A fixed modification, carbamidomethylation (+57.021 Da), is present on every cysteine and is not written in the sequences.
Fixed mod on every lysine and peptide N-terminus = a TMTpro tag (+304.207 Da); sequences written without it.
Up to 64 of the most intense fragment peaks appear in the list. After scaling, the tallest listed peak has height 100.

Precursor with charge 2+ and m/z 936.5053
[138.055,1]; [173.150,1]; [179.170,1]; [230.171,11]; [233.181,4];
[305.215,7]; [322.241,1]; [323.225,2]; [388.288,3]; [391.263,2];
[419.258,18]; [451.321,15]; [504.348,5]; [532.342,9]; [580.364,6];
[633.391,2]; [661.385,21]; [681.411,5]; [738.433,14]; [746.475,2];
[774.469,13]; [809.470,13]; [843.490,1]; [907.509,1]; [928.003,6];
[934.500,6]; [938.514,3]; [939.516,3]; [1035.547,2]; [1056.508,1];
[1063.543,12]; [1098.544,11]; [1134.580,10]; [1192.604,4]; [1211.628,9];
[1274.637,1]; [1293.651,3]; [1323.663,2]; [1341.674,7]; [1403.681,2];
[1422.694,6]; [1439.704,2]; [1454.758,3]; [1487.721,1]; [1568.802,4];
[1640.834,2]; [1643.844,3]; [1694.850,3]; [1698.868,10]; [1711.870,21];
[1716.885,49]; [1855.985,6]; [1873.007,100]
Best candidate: NIELCEAGTEK
Conf.: confident
Modifications: only the fixed ones
Molecular formula: C67[13C]14H136N16[15N]4O27S
Precursor mass error: +0.3 ppm
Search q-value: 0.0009
From protein: Titin (TTN, A0A9F5I8Y1)
Location: 13612-13622
Species: Python bivittatus
Peptide ends: one end was not made by the enzyme
Order not fixed by the main ion series: none
Annotated peaks: {"451.321": "y(1)", "580.364": "y(2)", "681.411": "y(3)", "738.433": "y(4)", "809.470": "y(5)", "938.514": "y(6)", "1098.544": "y(7)", "1211.628": "y(8)", "419.258": "b(1)", "532.342": "b(2)", "661.385": "b(3)", "774.469": "b(4)", "934.500": "b(5)", "1063.543": "b(6)", "1134.580": "b(7)", "1274.637": "b(9)-H2O", "1403.681": "b(10)-H2O", "391.263": "a(1)", "504.348": "a(2)", "633.391": "a(3)", "746.475": "a(4)", "1035.547": "a(6)", "305.215": "cleaved tag", "939.516": "y(6) 13C"}

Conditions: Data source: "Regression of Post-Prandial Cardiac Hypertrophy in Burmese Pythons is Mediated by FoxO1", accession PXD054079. Derived from Python bivittatus. Recorded for this sample: material: heart ventricle tissue; mixed: pooled feeding timepoints (TMT multiplex). The protease used was trypsin. Instrument of acquisition: Q Exactive HF-X. Peaks come from MaxQuant's processed lists, in which most multiply charged fragments are given as 1+.